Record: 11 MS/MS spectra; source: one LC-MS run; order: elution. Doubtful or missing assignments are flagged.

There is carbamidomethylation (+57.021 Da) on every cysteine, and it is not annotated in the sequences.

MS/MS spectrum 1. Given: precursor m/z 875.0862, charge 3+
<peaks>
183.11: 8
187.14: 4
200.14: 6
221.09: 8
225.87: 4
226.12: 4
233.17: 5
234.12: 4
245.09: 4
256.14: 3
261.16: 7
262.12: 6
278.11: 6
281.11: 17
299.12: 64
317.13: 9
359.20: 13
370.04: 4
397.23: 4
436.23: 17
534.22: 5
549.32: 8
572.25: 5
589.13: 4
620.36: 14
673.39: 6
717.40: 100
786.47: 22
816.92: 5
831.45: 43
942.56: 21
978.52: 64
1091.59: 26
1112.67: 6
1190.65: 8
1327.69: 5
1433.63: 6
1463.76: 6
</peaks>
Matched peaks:
- y3, 436.23
- y4, 549.32
- y5, 620.36
- y6, 717.40
- y6++, 359.20
- y7, 831.45
- y8, 978.52
- y9, 1091.59
- y10, 1190.65
- y13, 1463.76
- b5, 534.22
- GY internal, 221.09
- LF-CO internal, 233.17
- NF-CO internal, 234.12
- LF internal, 261.16
- NF internal, 262.12
- GYG internal, 278.11
Peptide: GSQNFMFGYGAGTDVLFNPAIFNR [90%]
Observed mass: 2622.237 Da | Residues whose order the peaks leave open: G1-F5, M6-A11, G12-D14, F22-R24

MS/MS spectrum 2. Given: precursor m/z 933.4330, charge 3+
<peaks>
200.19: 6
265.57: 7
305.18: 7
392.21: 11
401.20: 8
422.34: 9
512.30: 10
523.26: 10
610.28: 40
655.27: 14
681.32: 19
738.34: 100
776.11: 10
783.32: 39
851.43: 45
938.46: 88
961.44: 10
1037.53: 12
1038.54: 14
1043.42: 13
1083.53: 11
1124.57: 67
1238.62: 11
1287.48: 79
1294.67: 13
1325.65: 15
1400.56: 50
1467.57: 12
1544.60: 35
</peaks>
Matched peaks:
- y3, 305.18
- y4, 392.21
- y5, 523.26
- y6, 610.28
- y7, 681.32
- y8, 738.34
- y9, 851.43
- y10, 938.46
- y11, 1037.53
- y12, 1124.57
- y14, 1294.67
- b7-NH3, 783.32
- b9-NH3, 1043.42
- b11-NH3, 1287.48
- b12-NH3, 1400.56
- b14-NH3, 1544.60
Peptide: CGGHFIQMEDEISGISVSLGASMSGTK [90%]
Observed mass: 2797.277 Da | Residues whose order the peaks leave open: C1-S13, G14-I15, G25-K27

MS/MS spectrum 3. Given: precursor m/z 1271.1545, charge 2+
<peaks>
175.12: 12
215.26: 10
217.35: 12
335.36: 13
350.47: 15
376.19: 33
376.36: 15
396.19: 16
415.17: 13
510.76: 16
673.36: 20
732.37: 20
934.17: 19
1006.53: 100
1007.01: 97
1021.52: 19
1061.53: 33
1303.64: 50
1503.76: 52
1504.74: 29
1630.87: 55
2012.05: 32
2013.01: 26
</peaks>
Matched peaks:
- y1, 175.12
- y3, 376.19
- y6, 732.37
- y9, 1061.53
- y11, 1303.64
- y13, 1503.76
- y18, 2012.05
- y18++, 1006.53
- b10-NH3, 1021.52
Peptide: SLLESPPSNISLLESLENEISNR [90%]
Observed mass: 2540.294 Da | Residues whose order the peaks leave open: S1-S5, P6-I10, S11-L12, L13-E14, S15-E17, N18-I20, S21-N22

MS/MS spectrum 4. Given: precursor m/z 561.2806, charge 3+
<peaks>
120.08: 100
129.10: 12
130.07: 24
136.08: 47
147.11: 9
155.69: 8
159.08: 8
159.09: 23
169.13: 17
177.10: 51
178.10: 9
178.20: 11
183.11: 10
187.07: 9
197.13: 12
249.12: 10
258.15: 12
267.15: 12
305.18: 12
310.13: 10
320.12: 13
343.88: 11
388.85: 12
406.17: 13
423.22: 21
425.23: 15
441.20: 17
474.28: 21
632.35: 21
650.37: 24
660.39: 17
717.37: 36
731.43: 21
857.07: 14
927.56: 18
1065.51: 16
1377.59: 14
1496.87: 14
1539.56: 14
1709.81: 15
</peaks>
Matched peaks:
- y1, 147.11
- y3, 423.22
- y5, 717.37
- y8, 1065.51
- b3, 320.12
- y1-H2O, 129.10
- y2-H2O, 258.15
- y2-NH3++, 130.07
- a2, 177.10
- DA-CO internal, 159.08
- DA internal, 187.07
- imm F, 120.08
- imm Y, 136.08
- a2 isotope, 178.10
Peptide: GFDALLGYQFFFEK [90%]
Observed mass: 1680.820 Da | Residues whose order the peaks leave open: G1-D3, A4-L6, G7-Q9, F12-E13

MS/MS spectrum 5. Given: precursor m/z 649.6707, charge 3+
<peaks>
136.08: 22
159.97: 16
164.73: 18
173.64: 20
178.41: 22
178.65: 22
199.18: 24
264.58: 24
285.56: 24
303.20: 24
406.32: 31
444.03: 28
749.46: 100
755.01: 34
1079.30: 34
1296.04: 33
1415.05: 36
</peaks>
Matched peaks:
- y3, 303.20
- y7, 749.46
- imm Y, 136.08
Peptide: IDYGFAEAMTVYGIIGVK [60%]; else something unlisted [40%]
Observed mass: 1945.990 Da

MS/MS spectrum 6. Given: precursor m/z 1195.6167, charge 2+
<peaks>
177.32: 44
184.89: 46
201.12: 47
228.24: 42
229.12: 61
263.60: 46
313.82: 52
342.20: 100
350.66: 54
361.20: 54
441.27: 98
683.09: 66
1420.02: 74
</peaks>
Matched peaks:
- b2, 229.12
- b3, 342.20
- b4, 441.27
- a2, 201.12
Peptide: DLIVVSNNCGVDDFGLGILLEK [60%]; else something unlisted [40%]
Observed mass: 2389.219 Da

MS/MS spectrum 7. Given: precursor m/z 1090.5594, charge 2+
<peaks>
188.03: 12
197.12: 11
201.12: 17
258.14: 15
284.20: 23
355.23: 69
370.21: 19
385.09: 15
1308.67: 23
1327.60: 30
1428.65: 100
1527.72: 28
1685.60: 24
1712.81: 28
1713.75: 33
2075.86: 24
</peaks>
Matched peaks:
- y12, 1327.60
- y13, 1428.65
- y14, 1527.72
- y16, 1712.81
- b3, 284.20
- b4, 355.23
- y2-NH3, 258.14
- VT internal, 201.12
- AAIN internal, 370.21
Peptide: LVAAINAVTSETGVEAYTDQK [90%]
Observed mass: 2179.104 Da | Residues whose order the peaks leave open: L1-A3, N6-A7, S10-K21

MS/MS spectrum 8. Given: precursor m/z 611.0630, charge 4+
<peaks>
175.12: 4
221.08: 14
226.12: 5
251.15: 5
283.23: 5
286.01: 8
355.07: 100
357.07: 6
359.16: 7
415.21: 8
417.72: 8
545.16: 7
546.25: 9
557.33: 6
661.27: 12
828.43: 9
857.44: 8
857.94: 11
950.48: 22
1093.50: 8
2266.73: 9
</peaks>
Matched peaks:
- y3, 415.21
- y4, 546.25
- y5, 661.27
- y9, 1093.50
- y14++, 828.43
- b4, 359.16
- b10, 857.44
- b3-H2O, 226.12
Peptide: SGVDAISVGALIHQATFIDMHMK [90%]
Observed mass: 2440.223 Da | Residues whose order the peaks leave open: S1-D4, A5-G9, L11-Q14, A15-I18, H21-K23

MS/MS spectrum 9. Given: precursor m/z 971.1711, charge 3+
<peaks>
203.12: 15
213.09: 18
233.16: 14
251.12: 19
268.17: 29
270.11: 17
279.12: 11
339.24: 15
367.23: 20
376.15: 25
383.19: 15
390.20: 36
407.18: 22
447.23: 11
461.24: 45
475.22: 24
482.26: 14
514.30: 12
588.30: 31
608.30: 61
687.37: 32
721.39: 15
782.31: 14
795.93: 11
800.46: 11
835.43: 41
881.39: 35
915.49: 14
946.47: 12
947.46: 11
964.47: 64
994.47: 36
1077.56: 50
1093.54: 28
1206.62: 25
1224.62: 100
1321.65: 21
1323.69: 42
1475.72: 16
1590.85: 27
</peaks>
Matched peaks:
- y3, 390.20
- y4, 461.24
- y5, 608.30
- y6, 721.39
- y7, 835.43
- y8, 964.47
- y9, 1077.56
- y10, 1224.62
- y11, 1323.69
- y14, 1590.85
- y14++, 795.93
- b2, 279.12
- b3, 407.18
- b6, 782.31
- b7, 881.39
- b8, 994.47
- b9, 1093.54
- b10, 1206.62
- b11, 1321.65
- b13, 1475.72
- y8-H2O, 946.47
- a2, 251.12
- PD internal, 213.09
- PGL internal, 268.17
- DPG internal, 270.11
- PGLV internal, 367.23
- PDY internal, 376.15
- IDPG internal, 383.19
- PDYV internal, 475.22
- PGLVF internal, 514.30
- PDYVL internal, 588.30
- PDYVLV internal, 687.37
Peptide: FMQPDYVLVIDPGLVFIENIFANEK [99%]
Observed mass: 2910.491 Da | Residues whose order the peaks leave open: F1-M2, P4-Y6, P12-G13, N23-K25

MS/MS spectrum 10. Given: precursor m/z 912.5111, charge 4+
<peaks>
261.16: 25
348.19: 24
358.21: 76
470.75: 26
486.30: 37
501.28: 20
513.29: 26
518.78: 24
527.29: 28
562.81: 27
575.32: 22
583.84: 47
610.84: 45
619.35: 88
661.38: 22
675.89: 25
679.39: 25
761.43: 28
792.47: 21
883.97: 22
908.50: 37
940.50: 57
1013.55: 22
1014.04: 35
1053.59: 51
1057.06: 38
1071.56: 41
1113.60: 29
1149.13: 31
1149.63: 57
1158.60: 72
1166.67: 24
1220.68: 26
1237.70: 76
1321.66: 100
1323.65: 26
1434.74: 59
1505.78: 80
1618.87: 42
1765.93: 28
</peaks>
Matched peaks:
- y2, 261.16
- y3, 358.21
- y4, 486.30
- y6, 761.43
- y7, 908.50
- y8, 1071.56
- y9, 1158.60
- y10, 1321.66
- y11, 1434.74
- y12, 1505.78
- y13, 1618.87
- y14, 1765.93
- y16++, 1013.55
- y17++, 1057.06
- y18++, 1113.60
- y19++, 1149.13
- b8, 940.50
- b8++, 470.75
- b9, 1053.59
- b9++, 527.29
- b10, 1166.67
- b10++, 583.84
- b11, 1237.70
- b11++, 619.35
- b12++, 675.89
- b9-NH3++, 518.78
- b10-NH3, 1149.63
- b10-NH3++, 575.32
- b11-NH3, 1220.68
- b11-NH3++, 610.84
- LSF internal, 348.19
Peptide: NNNTNIRLILAIALSFLFIALYSYFFQKPNK [99%]
Observed mass: 3646.015 Da | Residues whose order the peaks leave open: N1-L8, F16-L17, F26-Q27, N30-K31

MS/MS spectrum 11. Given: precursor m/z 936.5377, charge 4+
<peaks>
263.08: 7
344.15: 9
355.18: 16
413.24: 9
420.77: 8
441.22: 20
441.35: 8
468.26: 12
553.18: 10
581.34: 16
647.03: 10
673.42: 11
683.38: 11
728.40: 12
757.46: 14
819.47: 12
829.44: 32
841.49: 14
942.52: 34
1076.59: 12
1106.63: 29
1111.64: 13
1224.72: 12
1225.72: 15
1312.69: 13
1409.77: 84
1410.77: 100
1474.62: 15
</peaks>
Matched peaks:
- y3, 441.22
- y6, 829.44
- y7, 942.52
- y11, 1409.77
- b7, 757.46
- b11, 1224.72
- PAW internal, 355.18
- IIEG internal, 413.24
- PWLA internal, 468.26
- PWLAI internal, 581.34
- b11 isotope, 1225.72
- y11 isotope, 1410.77
Peptide: IPLGKFTPWLAIIEGILTAWIPAWLLFIQHWV [60%]; else something unlisted [40%]
Observed mass: 3742.122 Da

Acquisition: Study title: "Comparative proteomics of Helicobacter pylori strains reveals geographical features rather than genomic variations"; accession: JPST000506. The sample: organism: Helicobacter pylori. Proteins were cut into peptides with trypsin.